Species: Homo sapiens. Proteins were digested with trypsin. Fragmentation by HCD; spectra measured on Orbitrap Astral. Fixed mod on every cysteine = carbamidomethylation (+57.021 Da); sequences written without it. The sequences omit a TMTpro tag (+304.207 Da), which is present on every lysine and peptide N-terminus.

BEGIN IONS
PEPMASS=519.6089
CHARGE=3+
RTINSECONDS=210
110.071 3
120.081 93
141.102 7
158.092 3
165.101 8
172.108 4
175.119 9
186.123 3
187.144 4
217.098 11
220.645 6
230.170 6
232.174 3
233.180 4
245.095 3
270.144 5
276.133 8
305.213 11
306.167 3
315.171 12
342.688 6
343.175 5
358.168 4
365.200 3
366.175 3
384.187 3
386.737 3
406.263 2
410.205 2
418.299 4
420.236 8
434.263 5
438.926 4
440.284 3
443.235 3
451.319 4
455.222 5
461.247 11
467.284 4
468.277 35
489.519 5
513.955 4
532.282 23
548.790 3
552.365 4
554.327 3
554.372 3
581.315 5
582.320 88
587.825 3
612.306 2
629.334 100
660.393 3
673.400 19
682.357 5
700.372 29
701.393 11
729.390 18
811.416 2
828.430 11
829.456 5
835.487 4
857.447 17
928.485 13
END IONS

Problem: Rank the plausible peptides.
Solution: YNFQAPATNAR
Confidence in the match: confident

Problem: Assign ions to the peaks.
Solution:
y1: 175.119
y4: 461.247
y5: 532.282
y6: 629.334
y6(2+): 315.171
y7: 700.372
y8: 828.430
b1: 468.277
b2: 582.320
b3: 729.390
b4: 857.447
b5: 928.485
y1-NH3: 158.092
y3-NH3: 343.175
y4-H2O: 443.235
y6-NH3: 612.306
y6-H2O(2+): 306.167
y7-H2O: 682.357
a1: 440.284
a2: 554.327
a3: 701.393
a4: 829.456
internal-PAT: 270.144
internal-FQ: 276.133
internal-PATN: 384.187
internal-PATNA: 455.222
F immonium: 120.081
whole tag: 305.213

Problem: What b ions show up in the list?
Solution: b1, b2, b3, b4 and b5.

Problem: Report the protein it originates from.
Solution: Contactin-associated protein-like 2 (CNTNAP2, Q9UHC6), residues 1017 to 1027.